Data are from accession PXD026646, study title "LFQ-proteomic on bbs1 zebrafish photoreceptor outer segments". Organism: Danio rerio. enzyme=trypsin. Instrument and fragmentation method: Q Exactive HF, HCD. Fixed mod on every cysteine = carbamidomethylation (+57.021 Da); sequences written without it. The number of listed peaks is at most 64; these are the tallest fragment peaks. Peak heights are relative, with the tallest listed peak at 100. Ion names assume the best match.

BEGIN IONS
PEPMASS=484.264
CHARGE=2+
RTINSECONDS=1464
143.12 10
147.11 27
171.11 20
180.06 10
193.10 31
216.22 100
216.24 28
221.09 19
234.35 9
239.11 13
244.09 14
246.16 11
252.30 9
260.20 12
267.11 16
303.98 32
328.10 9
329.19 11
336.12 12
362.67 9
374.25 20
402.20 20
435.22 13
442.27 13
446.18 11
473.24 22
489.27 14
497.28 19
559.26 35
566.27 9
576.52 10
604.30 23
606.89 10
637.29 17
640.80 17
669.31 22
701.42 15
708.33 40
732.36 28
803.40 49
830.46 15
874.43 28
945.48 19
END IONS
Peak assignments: 147.11: y1 +K | 260.20: y2 +L | 701.42: y7 | 830.46: y8 +E | 267.11: b2 +HE | 566.27: b5 +EAV | 637.29: b6 +A | 708.33: b7 +A | 803.40: b8-H2O | 402.20: b8-H2O++ | 239.11: a2
Candidate sequences: {"HEEAVAALK": "99%"}
Modified residues: none | Formula: C42H70N12O14 | Calculated monoisotopic mass: 966.5134 Da | Share of listed intensity explained: 27% | Protein: Disks large homolog 3 isoform X4 (dlg3, A0A8M9QGS1) | Protein's organism: Danio rerio | Precursor neutral mass: 966.513 Da | Residues whose order the peaks leave open: E3-V5